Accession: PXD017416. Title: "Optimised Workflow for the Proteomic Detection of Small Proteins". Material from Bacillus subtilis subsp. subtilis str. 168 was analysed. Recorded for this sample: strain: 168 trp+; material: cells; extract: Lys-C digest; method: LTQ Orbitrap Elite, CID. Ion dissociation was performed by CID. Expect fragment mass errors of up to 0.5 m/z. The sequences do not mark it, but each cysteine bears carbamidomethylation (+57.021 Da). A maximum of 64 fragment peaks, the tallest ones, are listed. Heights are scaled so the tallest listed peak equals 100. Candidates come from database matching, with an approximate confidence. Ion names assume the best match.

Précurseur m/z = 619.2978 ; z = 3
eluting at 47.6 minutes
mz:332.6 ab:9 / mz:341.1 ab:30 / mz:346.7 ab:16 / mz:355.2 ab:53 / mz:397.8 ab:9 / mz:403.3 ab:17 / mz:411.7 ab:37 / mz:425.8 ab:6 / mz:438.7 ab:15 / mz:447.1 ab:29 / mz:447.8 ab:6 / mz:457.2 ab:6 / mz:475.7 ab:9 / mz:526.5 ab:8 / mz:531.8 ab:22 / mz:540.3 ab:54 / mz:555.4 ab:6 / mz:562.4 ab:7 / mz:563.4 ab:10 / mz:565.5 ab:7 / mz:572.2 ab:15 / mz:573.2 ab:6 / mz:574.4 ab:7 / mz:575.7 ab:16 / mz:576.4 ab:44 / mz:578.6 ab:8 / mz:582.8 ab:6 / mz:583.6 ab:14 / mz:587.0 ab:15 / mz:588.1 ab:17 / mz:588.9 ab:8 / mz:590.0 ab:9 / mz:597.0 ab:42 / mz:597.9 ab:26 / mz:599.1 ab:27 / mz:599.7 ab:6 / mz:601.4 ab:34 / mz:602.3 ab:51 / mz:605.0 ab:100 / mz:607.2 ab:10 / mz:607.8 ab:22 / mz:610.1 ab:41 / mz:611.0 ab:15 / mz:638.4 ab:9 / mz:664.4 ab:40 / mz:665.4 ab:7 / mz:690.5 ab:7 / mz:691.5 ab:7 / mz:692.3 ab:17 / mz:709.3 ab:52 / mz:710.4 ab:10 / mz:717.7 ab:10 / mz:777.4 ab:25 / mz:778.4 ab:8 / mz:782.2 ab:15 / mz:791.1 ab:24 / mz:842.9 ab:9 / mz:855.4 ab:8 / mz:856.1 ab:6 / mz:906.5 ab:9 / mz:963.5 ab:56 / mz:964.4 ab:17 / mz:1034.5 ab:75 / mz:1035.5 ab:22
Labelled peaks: 355.2 [b_5++], 411.7 [b_6++], 447.1 [b_7++], 457.2 [b_3], 475.7 [b_8++], 540.3 [b_9++], 562.4 [y_15+++], 563.4 [y_5], 572.2 [b_4], 573.2 [b_4 M+1], 574.4 [y_11++], 597.0 [b_10++], 638.4 [b_11-H2O++], 664.4 [y_6], 665.4 [y_6 M+1], 692.3 [b_5-NH3], 709.3 [b_5], 710.4 [b_5 M+1], 777.4 [y_7], 778.4 [y_7 M+1], 791.1 [b_14++], 842.9 [y_15++], 855.4 [b_15++], 906.5 [y_8], 963.5 [y_9], 964.4 [y_9 M+1], 1034.5 [y_10], 1035.5 [y_10 M+1]
Putative IDs:
#1 (carb)-QREDHIAGEITSAEEK (confidence 0.85)
Modifications: carbamylation on the N-terminus
Calculated mass: 1854.8708 Da
Share of listed intensity explained: 50%
Backbone bonds with an ion: 12 of 15
Source protein: ATP synthase subunit b (atpF, P37814)
Protein positions: 45-60
Neutral mass: 1854.872 Da
Residues whose order the peaks leave open: R2-E3, S12-E14